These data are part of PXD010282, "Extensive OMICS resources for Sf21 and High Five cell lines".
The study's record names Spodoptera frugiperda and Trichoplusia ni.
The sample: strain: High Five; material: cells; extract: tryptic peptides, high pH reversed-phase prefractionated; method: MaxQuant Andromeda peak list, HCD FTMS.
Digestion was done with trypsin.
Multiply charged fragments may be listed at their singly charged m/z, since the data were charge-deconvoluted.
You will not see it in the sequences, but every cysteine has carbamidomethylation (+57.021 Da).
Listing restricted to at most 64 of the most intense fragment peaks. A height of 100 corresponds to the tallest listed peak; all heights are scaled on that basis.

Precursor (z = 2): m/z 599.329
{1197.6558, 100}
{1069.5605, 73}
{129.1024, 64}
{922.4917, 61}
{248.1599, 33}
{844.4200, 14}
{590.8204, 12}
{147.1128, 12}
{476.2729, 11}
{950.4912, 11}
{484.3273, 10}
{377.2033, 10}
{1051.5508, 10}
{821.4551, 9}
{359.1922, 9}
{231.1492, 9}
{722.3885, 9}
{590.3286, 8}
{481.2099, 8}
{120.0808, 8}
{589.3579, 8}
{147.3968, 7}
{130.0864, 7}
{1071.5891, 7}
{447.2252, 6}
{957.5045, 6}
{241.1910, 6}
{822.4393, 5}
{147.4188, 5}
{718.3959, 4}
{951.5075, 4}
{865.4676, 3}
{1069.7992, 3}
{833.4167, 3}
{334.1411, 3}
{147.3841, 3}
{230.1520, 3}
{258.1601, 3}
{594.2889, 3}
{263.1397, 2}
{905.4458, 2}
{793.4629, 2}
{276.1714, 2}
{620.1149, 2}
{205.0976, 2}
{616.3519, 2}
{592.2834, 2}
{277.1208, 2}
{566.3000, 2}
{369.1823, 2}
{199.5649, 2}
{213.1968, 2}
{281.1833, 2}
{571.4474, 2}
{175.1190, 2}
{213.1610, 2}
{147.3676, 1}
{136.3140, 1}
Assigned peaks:
120.0808,immonium F
129.1024,y1-H2O
130.0864,y1-NH3
147.1128,y1
205.0976,internal FG
213.1610,internal IV
230.1520,y2-H2O
248.1599,y2
258.1601,b2-H2O
276.1714,b2
277.1208,internal FE
334.1411,internal GFE
359.1922,y3-H2O
377.2033,y3
447.2252,internal GFEI
476.2729,y4
481.2099,internal FGFE
589.3579,y5
590.3286,prec-H2O++
590.8204,prec-NH3++
592.2834,b5-NH3
718.3959,y6
722.3885,b6
793.4629,a7
821.4551,b7
865.4676,y7
922.4917,y8
950.4912,b8
1051.5508,b9
1069.5605,y9
1197.6558,prec
Matches:
  KFGFEIVETK | near certain
Molecular formula: C57H88N12O16
Calculated mass: 1196.6441 Da
Intensity explained: 82%
Bonds covered: 9 of 9
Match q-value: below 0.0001
Observed mass: 1196.643 Da
Order taken from the database: none